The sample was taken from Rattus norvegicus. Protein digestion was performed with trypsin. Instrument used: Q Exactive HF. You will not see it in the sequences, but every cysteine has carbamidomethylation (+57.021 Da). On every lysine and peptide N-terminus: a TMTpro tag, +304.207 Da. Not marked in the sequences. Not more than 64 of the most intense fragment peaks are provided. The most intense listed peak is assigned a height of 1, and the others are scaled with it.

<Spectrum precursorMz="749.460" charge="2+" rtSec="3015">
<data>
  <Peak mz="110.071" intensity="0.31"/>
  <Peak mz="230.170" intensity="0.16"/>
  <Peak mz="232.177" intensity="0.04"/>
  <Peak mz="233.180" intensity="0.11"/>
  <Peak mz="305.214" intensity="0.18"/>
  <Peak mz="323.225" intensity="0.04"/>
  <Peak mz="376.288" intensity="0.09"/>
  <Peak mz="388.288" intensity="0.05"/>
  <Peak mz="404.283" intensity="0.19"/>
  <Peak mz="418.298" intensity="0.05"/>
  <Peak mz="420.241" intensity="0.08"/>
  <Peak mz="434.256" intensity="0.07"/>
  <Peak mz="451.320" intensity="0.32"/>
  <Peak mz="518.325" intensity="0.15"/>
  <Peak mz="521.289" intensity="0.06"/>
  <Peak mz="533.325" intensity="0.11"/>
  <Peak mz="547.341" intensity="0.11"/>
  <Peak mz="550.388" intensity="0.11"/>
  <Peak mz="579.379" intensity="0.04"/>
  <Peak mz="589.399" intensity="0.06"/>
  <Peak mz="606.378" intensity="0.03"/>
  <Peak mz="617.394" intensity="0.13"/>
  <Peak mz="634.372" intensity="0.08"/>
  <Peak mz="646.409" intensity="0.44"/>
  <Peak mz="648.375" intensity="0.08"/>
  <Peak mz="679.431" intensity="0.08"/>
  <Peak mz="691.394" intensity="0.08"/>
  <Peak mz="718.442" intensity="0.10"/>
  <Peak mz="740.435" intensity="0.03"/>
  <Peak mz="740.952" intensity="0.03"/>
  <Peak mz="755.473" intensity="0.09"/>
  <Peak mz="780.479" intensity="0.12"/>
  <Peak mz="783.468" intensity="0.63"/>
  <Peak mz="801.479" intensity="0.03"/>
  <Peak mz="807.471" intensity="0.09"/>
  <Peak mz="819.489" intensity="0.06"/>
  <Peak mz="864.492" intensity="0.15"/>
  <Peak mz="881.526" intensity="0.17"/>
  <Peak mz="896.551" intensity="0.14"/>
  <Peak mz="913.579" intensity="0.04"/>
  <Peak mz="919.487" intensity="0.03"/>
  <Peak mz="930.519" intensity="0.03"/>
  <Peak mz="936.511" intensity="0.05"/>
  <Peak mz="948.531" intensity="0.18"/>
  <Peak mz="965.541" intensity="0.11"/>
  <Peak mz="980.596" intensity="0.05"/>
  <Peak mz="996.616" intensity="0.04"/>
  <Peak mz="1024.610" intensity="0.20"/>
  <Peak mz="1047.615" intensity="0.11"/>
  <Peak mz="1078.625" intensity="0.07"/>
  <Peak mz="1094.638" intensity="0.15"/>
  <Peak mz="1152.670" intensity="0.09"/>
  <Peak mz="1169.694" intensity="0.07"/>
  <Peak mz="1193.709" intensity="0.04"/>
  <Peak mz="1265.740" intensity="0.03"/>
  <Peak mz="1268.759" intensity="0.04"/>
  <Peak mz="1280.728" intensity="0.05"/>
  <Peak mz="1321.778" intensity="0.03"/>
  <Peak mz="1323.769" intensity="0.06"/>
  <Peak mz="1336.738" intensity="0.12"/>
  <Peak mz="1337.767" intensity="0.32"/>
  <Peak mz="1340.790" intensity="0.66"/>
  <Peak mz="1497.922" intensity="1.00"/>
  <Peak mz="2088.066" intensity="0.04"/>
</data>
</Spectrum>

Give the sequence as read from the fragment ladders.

Precursor: m/z 749.460; charge: 2+; neutral mass: 1496.905 Da.

y ions in order from the C-terminus, measured from water plus a proton (19.018):
y1 451.320: +432.302 = K(+304.21)
y2 550.388: +99.068 = V
y3 679.431: +129.043 = E
y4 780.479: +101.048 = T
y5 881.526: +101.047 = T
y6 980.596: +99.070 = V
y7 1094.638: +114.042 = N
Step from the final y ion to the whole peptide (MH+): 403.27 = V with the terminal +304.21

Reading the b ions from the N-terminus, with a proton (1.007) as the start:
b1 404.283: +403.276 = V with the terminal +304.21
b2 518.325: +114.042 = N
b3 617.394: +99.069 = V
b4 718.442: +101.048 = T
b5 819.489: +101.047 = T
b6 948.531: +129.042 = E
Last b ion to whole peptide (MH+, less water): 531.37 = a gap that could be K(+304.21) + V

The peptide matched here is VNVTTEVK; its mass is calculated as 1496.906 Da.

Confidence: 99%
Marked peaks:
mz,ion
451.320,y1+
550.388,y2+
679.431,y3+
780.479,y4+
881.526,y5+
980.596,y6+
1094.638,y7+
404.283,b1+
518.325,b2+
617.394,b3+
718.442,b4+
819.489,b5+
948.531,b6+
864.492,y5-NH3+
801.479,b5-H2O+
930.519,b6-H2O+
376.288,a1+
589.399,a3+
740.952,p-NH3++
1497.922,p+
305.214,intact tag